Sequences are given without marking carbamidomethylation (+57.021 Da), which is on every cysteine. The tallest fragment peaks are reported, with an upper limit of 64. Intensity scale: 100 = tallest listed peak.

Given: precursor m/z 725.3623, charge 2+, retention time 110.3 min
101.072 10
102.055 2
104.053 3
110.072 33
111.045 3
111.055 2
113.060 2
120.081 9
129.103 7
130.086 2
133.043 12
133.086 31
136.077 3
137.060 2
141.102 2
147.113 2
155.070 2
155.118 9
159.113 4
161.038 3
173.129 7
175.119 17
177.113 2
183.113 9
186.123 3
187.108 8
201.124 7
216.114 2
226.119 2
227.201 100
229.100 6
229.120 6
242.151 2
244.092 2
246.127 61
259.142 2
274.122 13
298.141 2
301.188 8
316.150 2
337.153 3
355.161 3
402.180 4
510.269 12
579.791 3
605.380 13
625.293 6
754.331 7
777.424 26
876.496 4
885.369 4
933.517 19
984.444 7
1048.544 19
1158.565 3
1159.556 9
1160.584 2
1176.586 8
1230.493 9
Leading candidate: CLQDGVGDVAFLR, near certain
Explained intensity: 38%
Precursor neutral mass: 1448.710 Da
Matched peaks: 175.119 = y1, 605.380 = y5, 777.424 = y7, 876.496 = y8, 933.517 = y9, 1048.544 = y10, 1176.586 = y11, 274.122 = b2, 402.180 = b3, 579.791 = y11-H2O 2+, 133.043 = a1, 246.127 = a2, 101.072 = Q immonium, 120.081 = F immonium

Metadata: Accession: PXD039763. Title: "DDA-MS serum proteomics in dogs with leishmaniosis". The sample analysed here came from Canis lupus familiaris. Experimental condition: material: serum; extract: SCX elution 100 mM NH4HCO3. Proteins were digested with trypsin. Instrument used: Q Exactive.